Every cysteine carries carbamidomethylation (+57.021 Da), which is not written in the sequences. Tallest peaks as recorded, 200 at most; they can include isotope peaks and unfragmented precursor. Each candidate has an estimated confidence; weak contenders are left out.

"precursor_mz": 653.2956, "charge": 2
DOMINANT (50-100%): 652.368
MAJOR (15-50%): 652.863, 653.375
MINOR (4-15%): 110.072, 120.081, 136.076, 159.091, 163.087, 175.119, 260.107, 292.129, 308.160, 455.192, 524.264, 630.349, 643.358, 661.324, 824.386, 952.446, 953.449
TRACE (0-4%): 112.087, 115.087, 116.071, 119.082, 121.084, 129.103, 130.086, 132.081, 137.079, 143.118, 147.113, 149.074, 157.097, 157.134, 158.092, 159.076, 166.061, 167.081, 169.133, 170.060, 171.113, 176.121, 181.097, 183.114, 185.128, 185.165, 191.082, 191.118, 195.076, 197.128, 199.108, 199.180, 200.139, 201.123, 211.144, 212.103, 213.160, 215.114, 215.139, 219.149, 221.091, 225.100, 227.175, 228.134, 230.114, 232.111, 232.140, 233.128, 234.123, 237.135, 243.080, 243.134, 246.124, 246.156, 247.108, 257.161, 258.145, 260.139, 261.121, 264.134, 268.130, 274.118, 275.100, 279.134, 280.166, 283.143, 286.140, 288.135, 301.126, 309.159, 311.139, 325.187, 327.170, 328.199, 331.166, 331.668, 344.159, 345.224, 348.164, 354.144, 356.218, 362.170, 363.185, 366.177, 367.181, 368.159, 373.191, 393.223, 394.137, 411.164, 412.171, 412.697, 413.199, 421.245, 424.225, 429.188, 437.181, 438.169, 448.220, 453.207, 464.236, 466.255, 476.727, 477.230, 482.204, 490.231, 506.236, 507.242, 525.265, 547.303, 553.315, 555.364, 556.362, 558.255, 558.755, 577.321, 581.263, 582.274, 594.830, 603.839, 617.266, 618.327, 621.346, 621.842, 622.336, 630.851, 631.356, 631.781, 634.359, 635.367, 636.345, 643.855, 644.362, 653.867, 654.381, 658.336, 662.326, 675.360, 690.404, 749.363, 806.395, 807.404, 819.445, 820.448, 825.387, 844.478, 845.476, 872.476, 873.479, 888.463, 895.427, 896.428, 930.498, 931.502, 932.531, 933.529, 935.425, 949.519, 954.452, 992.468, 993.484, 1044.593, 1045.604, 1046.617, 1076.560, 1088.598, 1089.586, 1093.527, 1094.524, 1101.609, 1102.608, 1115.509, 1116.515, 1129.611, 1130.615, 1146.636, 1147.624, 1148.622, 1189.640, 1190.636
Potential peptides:
- (carb)-FYGAYHMFAR 0.90
Calculated monoisotopic mass: 1304.5761 Da
Precursor error: +0.4 ppm
Share of listed intensity explained: 27%
Backbone bonds with an ion: 9 of 9
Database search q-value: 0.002
Residues the ladder does not order: none
Annotated peaks: 110.072 = H immonium; 112.087 = R-NH3 immonium; 120.081 = F immonium; 121.084 = F immonium isotope; 136.076 = Y immonium; 137.079 = Y immonium isotope; 158.092 = y1-NH3; 163.087 = a1; 175.119 = y1; 176.121 = y1 isotope; 191.082 = b1; 221.091 = int. YG; 246.156 = y2; 292.129 = int. YGA; 331.166 = y5 2+; 331.668 = y5 2+ isotope; 354.144 = b2; 393.223 = y3; 411.164 = b3; 412.171 = b3 isotope; 412.697 = y6 2+; 413.199 = y6 2+ isotope; 429.188 = int. GAYH; 448.220 = y7 2+; 455.192 = int. YGAY; 476.727 = y8 2+; 477.230 = y8 2+ isotope; 482.204 = b4; 507.242 = y4-NH3; 524.264 = y4; 525.265 = y4 isotope; 558.255 = y9 2+; 558.755 = y9 2+ isotope; 661.324 = y5; 662.326 = y5 isotope; 824.386 = y6; 825.387 = y6 isotope; 895.427 = y7; 896.428 = y7 isotope; 935.425 = y8-NH3; 952.446 = y8; 953.449 = y8 isotope; 954.452 = y8 2nd isotope; 1115.509 = y9; 1116.515 = y9 isotope

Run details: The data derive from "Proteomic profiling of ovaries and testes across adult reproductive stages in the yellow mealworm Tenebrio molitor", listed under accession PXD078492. Taxon: Tenebrio molitor. Experimental condition: material: ovary; time: 1 days post-eclosion. The proteins were cleaved with trypsin. Spectra from Q Exactive HF, fragmentation method HCD.